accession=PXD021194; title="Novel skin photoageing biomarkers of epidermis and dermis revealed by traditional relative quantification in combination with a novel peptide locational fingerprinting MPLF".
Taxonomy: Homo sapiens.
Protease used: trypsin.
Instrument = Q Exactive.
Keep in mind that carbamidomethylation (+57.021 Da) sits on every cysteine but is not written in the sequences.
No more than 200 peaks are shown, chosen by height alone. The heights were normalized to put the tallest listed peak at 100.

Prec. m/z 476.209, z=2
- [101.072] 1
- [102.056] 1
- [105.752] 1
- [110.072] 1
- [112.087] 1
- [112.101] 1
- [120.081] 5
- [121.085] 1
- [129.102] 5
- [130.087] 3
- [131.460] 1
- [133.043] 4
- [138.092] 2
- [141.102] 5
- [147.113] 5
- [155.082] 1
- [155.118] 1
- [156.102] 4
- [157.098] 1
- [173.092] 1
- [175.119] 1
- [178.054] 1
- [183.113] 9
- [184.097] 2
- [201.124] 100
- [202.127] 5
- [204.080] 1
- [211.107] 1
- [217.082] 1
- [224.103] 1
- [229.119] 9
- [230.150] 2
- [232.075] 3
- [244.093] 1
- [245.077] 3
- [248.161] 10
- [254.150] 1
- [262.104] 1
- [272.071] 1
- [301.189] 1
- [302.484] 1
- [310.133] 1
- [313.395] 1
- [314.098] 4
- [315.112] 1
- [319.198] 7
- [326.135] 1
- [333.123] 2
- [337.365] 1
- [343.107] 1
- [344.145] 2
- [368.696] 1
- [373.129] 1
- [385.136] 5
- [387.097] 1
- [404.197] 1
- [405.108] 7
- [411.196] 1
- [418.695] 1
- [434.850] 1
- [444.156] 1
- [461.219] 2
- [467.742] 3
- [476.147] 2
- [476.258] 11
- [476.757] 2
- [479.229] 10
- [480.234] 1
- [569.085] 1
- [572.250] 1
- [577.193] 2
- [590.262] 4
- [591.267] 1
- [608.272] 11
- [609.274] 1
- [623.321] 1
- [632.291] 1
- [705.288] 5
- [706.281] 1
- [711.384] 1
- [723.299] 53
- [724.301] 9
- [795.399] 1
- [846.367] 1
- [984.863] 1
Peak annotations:
  147.113 y1
  248.161 y2
  319.198 y3
  479.229 y4
  608.272 y5
  723.299 y6
  418.695 y7(2+)
  229.119 b2
  344.145 b3
  129.102 y1-H2O
  130.087 y1-NH3
  230.150 y2-H2O
  301.189 y3-H2O
  461.219 y4-H2O
  590.262 y5-H2O
  705.288 y6-H2O
  211.107 b2-H2O
  326.135 b3-H2O
  201.124 a2
  155.082 int. AT-H2O
  173.092 int. AT
  204.080 int. CA-CO
  217.082 int. DE-CO
  232.075 int. CA
  245.077 int. DE
  315.112 int. CAT-H2O
  333.123 int. CAT
  387.097 int. DEC-H2O
  405.108 int. DEC
  476.147 int. DECA
  102.056 immonium E
  133.043 immonium C(cam)
  202.127 a2 M+1
  480.234 y4 M+1
  591.267 y5-H2O M+1
  609.274 y5 M+1
  724.301 y6 M+1
Candidate peptides: {"DLDECATK": "99%"}
PTMs: only the fixed ones; Calculated mass: 950.4015 Da; Explained intensity: 77%; Backbone bonds with an ion: 7 of 7; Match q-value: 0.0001; From protein: Fibrillin-1 (FBN1, P35555); Position in protein: 2485-2492; Stretches of unproven order: none